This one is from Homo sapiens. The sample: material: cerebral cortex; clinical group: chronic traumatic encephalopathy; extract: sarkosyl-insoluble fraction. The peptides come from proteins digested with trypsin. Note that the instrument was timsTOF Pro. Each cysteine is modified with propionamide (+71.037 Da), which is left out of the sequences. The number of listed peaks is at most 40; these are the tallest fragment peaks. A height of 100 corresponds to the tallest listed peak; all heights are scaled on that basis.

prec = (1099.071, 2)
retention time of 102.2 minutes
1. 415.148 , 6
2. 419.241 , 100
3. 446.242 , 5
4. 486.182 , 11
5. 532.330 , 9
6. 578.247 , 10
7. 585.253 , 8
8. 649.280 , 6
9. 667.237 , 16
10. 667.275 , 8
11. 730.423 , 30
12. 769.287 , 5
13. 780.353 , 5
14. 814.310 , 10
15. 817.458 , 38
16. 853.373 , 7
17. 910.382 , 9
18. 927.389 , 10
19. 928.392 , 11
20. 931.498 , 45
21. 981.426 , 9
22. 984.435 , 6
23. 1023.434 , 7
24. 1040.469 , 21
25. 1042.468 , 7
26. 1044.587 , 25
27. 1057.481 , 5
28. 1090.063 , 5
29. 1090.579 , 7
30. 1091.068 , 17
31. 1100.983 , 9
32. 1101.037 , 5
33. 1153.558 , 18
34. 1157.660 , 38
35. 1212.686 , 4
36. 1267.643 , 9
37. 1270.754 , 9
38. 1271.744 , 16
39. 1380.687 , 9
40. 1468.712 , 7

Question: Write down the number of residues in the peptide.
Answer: 18 residues long.

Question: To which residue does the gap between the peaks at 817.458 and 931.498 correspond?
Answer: The spacing comes out at 114.040. That corresponds to asparagine (N), residue mass 114.043.

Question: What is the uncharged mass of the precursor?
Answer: Evaluating 2 × (m/z − 1.00728) gives 2196.127 Da.

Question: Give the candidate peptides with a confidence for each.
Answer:
* M[+15.9949]FENEFLLLLNSPTIPFR - 99%

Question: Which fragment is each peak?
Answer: 419.241 is y3+; 931.498 is y8+; 817.458 is y7+; 1157.660 is y10+; 730.423 is y6+; 1044.587 is y9+; 1040.469 is b8+; 1153.558 is b9+; 667.237 is b5+; 928.392 is b7+ 13C; 927.389 is b7+; 814.310 is b6+; 1380.687 is b11+; 1270.754 is y11+; 532.330 is y4+; 1023.434 is b8-NH3+; 1090.063 is precursor-H2O++

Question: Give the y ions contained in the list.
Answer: y3, y4, y6, y7, y8, y9, y10 and y11.

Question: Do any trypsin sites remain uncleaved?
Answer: Zero missed sites.

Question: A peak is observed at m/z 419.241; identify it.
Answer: The identity of the m/z 419.241 peak is y3+: the last 3 residues (PFR), charge 1+.